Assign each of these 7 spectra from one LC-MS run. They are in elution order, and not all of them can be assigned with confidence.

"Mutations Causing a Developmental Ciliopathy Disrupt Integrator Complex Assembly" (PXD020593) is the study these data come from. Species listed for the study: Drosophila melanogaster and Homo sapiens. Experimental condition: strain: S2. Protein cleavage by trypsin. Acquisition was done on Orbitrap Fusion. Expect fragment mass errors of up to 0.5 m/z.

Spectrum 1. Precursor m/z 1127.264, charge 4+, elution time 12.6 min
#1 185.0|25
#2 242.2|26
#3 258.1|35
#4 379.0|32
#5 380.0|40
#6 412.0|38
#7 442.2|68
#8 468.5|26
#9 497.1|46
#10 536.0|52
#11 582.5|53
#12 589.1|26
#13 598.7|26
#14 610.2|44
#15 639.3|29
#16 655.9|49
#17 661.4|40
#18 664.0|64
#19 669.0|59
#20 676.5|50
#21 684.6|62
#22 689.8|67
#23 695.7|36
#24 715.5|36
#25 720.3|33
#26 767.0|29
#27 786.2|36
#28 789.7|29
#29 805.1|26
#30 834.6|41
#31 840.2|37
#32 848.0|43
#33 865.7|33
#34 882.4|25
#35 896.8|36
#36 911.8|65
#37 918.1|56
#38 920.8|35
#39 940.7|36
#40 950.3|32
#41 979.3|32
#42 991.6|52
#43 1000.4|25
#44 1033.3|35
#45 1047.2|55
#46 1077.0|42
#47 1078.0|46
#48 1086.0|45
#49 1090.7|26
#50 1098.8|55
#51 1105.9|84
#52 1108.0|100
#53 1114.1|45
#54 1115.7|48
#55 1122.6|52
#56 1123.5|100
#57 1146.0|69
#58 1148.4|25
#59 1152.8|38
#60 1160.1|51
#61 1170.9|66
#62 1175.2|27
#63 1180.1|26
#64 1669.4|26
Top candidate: SPQEPQHHQLQQQQQQQQQHNQQQQQQNTYYDFNSK as its M+1 isotope (prob. 40%) / SPQEPQHHQLQQQQQQQQQHNQQQQQQN(deam)TYYDFNSK (prob. 10%)
Fragment matches under the best match: y5 610.2; y18³⁺ 767.0; b2 185.0; b4 442.2; b11²⁺ 655.9; b14²⁺ 848.0; b15²⁺ 911.8; a6 639.3; parent-H2O⁴⁺ 1122.6

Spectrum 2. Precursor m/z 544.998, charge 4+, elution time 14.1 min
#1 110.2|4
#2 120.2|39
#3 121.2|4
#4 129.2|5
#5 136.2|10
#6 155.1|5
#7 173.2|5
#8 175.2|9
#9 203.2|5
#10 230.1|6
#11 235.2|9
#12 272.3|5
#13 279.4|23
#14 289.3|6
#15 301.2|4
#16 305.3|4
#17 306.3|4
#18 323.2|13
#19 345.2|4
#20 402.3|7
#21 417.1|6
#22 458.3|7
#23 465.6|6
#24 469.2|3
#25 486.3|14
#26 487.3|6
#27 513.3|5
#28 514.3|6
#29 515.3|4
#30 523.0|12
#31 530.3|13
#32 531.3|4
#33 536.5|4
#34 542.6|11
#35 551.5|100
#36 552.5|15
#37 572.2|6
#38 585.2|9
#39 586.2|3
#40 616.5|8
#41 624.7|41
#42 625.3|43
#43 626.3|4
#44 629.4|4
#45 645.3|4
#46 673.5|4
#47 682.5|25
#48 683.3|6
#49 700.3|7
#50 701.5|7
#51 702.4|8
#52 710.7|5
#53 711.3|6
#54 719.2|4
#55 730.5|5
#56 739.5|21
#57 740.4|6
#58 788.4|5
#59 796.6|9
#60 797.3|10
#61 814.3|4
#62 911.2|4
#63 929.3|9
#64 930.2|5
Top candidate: ANHYVN(deam)GGDFGNREDQINR (prob. 98%)
Chemical formula: C90H133N31O33; Cleavages seen: 12 of 18; Residues whose order the peaks leave open: A1-Y4, N12-E14
Fragment matches: y1 175.2; y2 289.3; y3 402.3; y4 530.3; y5 645.3; y8²⁺ 523.0; y9²⁺ 551.5; y11²⁺ 682.5; y13²⁺ 739.5; b4 486.3; b5 585.2; b6 700.3; b9 929.3; y4-NH3 513.3; b4-NH3 469.2; b3 or y5²⁺ 323.2; y10²⁺ or b12²⁺ 624.7; y14²⁺ or b8-NH3 797.3; imm(F) 120.2; imm(Y) 136.2; b4 isotope 487.3; y4 isotope 531.3; b5 isotope 586.2; b9 isotope 930.2

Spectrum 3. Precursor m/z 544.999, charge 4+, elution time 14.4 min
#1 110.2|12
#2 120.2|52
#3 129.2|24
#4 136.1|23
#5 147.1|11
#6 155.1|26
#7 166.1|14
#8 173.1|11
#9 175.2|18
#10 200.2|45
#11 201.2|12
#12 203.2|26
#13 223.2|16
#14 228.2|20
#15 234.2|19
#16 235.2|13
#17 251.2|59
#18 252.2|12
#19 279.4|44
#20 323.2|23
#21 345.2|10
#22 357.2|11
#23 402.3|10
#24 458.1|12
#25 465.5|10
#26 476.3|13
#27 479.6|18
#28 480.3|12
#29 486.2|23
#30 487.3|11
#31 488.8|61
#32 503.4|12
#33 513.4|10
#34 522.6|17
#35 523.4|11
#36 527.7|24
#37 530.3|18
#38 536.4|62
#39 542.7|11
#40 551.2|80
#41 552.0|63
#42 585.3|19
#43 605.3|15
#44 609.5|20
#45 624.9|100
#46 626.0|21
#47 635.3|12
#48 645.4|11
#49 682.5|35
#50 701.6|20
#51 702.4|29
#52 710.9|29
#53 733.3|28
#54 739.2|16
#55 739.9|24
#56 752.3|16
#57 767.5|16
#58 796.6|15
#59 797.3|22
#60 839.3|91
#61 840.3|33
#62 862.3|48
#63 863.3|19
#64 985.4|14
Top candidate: ANHYVN(deam)GGDFGNREDQINR (prob. 85%)
Chemical formula: C90H133N31O33; Cleavages seen: 11 of 18; Residues whose order the peaks leave open: A1-H3, N6-G7, G11-E14, I17-N18
Fragment matches: y1 175.2; y3 402.3; y4 530.3; y5 645.4; y9²⁺ 551.2; y10²⁺ 624.9; y11²⁺ 682.5; y12²⁺ 710.9; b3 323.2; b4 486.2; b5 585.3; b9²⁺ 465.5; y13²⁺ or b7-H2O 739.2; b8-NH3 or y14²⁺ 797.3; imm(H) 110.2; imm(F) 120.2; imm(Y) 136.1

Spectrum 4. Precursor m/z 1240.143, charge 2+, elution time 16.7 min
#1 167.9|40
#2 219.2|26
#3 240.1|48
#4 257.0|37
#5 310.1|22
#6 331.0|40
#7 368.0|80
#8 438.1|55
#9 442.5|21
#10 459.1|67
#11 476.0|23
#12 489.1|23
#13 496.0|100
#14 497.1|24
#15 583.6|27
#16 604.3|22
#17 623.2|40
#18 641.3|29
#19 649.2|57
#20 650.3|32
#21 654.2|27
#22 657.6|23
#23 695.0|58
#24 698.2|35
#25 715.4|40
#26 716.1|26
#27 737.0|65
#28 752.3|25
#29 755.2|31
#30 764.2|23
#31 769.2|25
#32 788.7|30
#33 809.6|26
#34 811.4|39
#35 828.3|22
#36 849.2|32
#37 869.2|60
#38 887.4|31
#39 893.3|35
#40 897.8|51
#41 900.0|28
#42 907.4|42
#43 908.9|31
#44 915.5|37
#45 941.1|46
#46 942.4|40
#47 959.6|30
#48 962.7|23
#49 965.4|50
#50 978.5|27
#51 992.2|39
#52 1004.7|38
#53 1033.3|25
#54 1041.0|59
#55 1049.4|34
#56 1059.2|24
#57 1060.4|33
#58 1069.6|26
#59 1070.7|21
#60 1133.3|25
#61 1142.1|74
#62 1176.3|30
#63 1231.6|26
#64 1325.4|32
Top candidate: QQQQQQQQQQQQLLQQQAIK as its M+1 isotope (prob. 95%)
Chemical formula: C102H172N36O36; Cleavages seen: 9 of 19; Residues whose order the peaks leave open: Q12-L13, A18-K20
Fragment matches: y3 331.0; y4 459.1; y6 715.4; y7 828.3; y9 1069.6; y11 1325.4; b2 257.0; b5 641.3; b6 769.2; b3-NH3 368.0; b5-H2O 623.2; b6-NH3 752.3; y9 isotope 1070.7

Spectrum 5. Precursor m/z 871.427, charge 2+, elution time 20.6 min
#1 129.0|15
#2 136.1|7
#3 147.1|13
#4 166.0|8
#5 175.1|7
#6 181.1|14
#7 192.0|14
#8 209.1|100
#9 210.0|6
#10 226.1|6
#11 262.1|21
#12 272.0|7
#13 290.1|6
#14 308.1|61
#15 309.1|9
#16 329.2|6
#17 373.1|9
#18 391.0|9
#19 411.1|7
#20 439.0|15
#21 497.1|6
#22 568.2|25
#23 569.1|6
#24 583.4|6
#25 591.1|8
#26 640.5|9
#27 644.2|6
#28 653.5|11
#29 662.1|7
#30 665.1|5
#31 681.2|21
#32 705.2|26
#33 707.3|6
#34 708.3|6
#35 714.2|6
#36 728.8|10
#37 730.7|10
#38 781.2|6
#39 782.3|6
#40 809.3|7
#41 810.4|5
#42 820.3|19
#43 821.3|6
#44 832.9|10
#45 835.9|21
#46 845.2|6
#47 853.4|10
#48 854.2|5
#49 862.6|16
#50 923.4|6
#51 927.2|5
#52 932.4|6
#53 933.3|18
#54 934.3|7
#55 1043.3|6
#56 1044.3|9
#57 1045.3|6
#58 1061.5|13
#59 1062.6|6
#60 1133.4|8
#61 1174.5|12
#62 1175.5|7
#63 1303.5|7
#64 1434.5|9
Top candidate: AHVMEIQLN(deam)GGSIEDK (prob. 98%)
Chemical formula: C73H120N20O27S; Cleavages seen: 13 of 15; Residues whose order the peaks leave open: S12-I13
Fragment matches: y1 147.1; y2 262.1; y3 391.0; y5 591.1; y7 705.2; y8 820.3; y9 933.3; y10 1061.5; y11 1174.5; y12 1303.5; y13 1434.5; y15²⁺ 835.9; b2 209.1; b3 308.1; b4 439.0; b5 568.2; b6 681.2; b7 809.3; y1-H2O 129.0; y3-H2O 373.1; y10-H2O 1043.3; b3-H2O 290.1; b11-H2O 1133.4; a2 181.1; a7 781.2; parent-H2O²⁺ 862.6; b5 isotope 569.1; y8 isotope 821.3; y9 isotope 934.3; y10 isotope 1062.6; y11 isotope 1175.5

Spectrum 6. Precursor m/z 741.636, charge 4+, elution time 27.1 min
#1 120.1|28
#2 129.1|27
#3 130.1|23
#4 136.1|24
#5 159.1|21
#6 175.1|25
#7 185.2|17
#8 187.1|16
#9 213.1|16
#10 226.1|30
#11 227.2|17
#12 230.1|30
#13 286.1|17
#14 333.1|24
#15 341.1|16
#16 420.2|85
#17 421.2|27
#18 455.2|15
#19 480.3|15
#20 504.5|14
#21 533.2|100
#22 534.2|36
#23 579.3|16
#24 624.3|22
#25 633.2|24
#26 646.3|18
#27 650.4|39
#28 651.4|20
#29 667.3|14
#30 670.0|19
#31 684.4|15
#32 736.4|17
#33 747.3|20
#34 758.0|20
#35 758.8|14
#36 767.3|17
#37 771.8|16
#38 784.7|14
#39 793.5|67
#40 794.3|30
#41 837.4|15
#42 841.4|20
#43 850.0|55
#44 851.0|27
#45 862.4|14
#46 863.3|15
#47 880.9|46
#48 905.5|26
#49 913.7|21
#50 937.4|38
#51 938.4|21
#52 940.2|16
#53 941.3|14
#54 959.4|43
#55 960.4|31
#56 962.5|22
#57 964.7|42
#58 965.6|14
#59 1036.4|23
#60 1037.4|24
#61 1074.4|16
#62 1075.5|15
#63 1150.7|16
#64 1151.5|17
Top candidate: GTLIGHN(deam)GWVTQIATNPKDPDTIISASR (prob. 90%)
Chemical formula: C129H207N37O43; Cleavages seen: 16 of 27; Residues whose order the peaks leave open: G1-H6, N7-W9, T11-Q12, T15-N16, P17-K18, A26-S27
Fragment matches: y1 175.1; y3 333.1; y4 420.2; y5 533.2; y6 646.3; y7 747.3; y8 862.4; y9 959.4; y9²⁺ 480.3; y10 1074.4; y12²⁺ 650.4; y14²⁺ 758.0; y15²⁺ 793.5; y16²⁺ 850.0; y18²⁺ 964.7; b6 579.3; b9 937.4; b10 1036.4; b12²⁺ 633.2; b22-H2O²⁺ 1150.7; y4 isotope 421.2; y5 isotope 534.2; b9 isotope 938.4; y9 isotope 960.4

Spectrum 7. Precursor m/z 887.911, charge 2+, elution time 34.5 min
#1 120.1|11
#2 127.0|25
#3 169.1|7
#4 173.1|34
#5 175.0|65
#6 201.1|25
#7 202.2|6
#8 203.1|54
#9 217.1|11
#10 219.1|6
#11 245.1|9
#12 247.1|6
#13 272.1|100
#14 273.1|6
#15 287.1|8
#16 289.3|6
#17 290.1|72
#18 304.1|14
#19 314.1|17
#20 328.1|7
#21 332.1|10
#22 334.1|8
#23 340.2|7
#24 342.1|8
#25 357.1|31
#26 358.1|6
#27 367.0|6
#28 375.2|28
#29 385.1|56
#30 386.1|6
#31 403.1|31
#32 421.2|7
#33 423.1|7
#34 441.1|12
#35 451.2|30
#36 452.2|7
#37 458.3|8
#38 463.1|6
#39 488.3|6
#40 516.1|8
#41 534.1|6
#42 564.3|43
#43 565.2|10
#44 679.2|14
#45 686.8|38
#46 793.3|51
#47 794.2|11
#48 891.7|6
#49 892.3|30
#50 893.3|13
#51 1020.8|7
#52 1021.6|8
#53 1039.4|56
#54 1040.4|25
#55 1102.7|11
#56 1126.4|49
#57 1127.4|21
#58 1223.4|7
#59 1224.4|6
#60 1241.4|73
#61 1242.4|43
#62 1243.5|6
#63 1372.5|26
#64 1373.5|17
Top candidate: AMSIMN(deam)SFVNDIFER (prob. 85%) / AMSIMNSFVN(deam)DIFER (prob. 5%)
Same sequence; the site is what is uncertain.
Chemical formula: C77H119N19O25S2; Cleavages seen: 12 of 14; Residues whose order the peaks leave open: A1-M2, E14-R15
Fragment matches under the best match: y2 304.1; y3 451.2; y4 564.3; y5 679.2; y6 793.3; y7 892.3; y8 1039.4; y9 1126.4; y10 1241.4; y11 1372.5; y11²⁺ 686.8; b2 203.1; b3 290.1; b4 403.1; b5 534.1; y2-NH3 287.1; y10-H2O 1223.4; b3-H2O 272.1; b4-H2O 385.1; b5-H2O 516.1; a4 375.2; y1 or a2 175.0; imm(F) 120.1; y3 isotope 452.2; y4 isotope 565.2; y6 isotope 794.2; y7 isotope 893.3; y8 isotope 1040.4; y9 isotope 1127.4; y10 isotope 1242.4; y11 isotope 1373.5